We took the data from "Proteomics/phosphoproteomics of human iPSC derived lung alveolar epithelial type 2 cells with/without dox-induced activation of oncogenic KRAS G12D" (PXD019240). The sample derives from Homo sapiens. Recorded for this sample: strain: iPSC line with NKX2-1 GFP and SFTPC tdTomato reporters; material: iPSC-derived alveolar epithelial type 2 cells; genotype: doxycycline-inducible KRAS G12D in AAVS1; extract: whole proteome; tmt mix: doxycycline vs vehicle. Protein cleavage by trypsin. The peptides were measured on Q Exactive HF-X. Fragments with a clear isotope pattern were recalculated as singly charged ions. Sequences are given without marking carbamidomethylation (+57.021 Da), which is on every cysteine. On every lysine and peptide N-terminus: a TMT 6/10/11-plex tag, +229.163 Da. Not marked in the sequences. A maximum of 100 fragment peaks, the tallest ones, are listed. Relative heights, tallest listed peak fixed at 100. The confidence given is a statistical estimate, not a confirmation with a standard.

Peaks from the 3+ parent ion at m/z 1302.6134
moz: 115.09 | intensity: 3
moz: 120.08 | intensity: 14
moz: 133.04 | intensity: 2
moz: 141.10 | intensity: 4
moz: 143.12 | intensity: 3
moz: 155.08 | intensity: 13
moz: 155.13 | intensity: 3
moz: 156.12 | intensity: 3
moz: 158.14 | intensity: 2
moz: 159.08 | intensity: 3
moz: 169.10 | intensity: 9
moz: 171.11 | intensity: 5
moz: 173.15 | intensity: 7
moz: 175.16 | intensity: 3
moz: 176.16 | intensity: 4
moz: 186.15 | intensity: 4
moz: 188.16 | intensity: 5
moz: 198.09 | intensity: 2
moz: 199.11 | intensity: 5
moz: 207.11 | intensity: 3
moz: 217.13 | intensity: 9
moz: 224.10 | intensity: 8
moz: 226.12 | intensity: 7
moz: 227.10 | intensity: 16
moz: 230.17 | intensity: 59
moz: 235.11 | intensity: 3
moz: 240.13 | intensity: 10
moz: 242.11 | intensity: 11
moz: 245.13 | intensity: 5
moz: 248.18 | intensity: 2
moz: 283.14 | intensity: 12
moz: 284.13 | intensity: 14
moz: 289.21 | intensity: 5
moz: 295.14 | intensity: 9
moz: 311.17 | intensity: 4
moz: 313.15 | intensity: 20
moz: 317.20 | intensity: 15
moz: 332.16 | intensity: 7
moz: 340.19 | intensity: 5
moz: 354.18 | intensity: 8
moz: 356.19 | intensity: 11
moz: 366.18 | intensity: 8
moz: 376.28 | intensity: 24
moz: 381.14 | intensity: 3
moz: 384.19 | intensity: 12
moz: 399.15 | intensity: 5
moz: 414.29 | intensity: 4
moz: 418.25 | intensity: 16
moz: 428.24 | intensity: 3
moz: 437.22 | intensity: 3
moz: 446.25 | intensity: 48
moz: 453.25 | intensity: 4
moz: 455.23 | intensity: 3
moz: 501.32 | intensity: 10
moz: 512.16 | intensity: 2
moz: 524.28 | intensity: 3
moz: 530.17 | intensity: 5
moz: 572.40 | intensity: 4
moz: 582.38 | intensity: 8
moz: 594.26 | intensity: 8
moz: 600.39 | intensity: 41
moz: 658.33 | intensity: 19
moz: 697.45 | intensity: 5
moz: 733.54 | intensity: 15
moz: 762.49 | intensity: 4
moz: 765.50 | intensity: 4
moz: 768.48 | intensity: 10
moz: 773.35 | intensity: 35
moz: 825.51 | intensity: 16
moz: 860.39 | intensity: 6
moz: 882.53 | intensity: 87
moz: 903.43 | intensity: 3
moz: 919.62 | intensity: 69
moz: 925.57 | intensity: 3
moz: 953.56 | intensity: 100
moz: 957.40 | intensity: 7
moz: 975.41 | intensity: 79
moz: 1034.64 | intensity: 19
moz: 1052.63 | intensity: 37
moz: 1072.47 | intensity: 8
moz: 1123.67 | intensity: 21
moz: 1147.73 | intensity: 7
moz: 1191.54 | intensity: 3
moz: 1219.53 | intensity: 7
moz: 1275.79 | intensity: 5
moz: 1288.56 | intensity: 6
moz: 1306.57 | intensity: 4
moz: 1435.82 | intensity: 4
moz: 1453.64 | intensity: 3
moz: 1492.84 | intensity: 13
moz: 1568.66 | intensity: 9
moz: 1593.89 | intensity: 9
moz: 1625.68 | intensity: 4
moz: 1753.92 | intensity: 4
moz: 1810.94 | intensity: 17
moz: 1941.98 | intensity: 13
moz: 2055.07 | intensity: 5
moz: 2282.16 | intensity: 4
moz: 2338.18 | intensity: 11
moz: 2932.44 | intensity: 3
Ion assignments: immonium F = 120.08, immonium C(cam) = 133.04, internal-GP = 155.08, internal-TG = 159.08, internal-EP-CO = 199.11, internal-FS-CO = 207.11, internal-PF-CO = 217.13, internal-EP = 227.10, tag ion = 230.17, internal-FS = 235.11, internal-PF = 245.13, internal-GPE = 284.13, a1+ = 289.21, b1+ = 317.20, internal-PFS = 332.16, internal-PEI = 340.19, y1+ = 376.28, internal-DGPE = 399.15, a2+ = 418.25, b2-H2O+ = 428.24, b2+ = 446.25, internal-PDDSD = 530.17, internal-PFSFD = 594.26, b4+ = 658.33, y2+ = 733.54, b5+ = 773.35, b6+ = 860.39, y3+ = 919.62, b7-H2O+ = 957.40, b7+ = 975.41, y4+ = 1034.64, b8+ = 1072.47, y5+ = 1147.73, a9+ = 1191.54, b9+ = 1219.53, y6+ = 1275.79, b10-H2O+ = 1288.56, b10+ = 1306.57, y7+ = 1435.82, b11+ = 1453.64, y8+ = 1492.84, b12+ = 1568.66, y9+ = 1593.89, b13+ = 1625.68, y10+ = 1753.92, y11+ = 1810.94, y12+ = 1941.98, y13+ = 2055.07, y16+ = 2338.18
Suggested sequence: SEPDDSDPFSFDGPEIMGCTGCQIDWKK
Est. probability: 99%
Mods: only the fixed ones
Molecular formula: C161[13C]12H260N37[15N]3O56S3
Monoisotopic mass: 3904.8203 Da
Precursor mass error: -0.5 ppm
Intensity explained: 54%
Cleavages seen: 25 of 27
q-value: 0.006
Protein match: Nucleosome assembly protein 1-like 1 (NAP1L1, P55209)
Protein positions: 237-264
Organism: Homo sapiens
Neutral mass: 3904.818 Da
Stretches of unproven order: P3-D4, P14-E15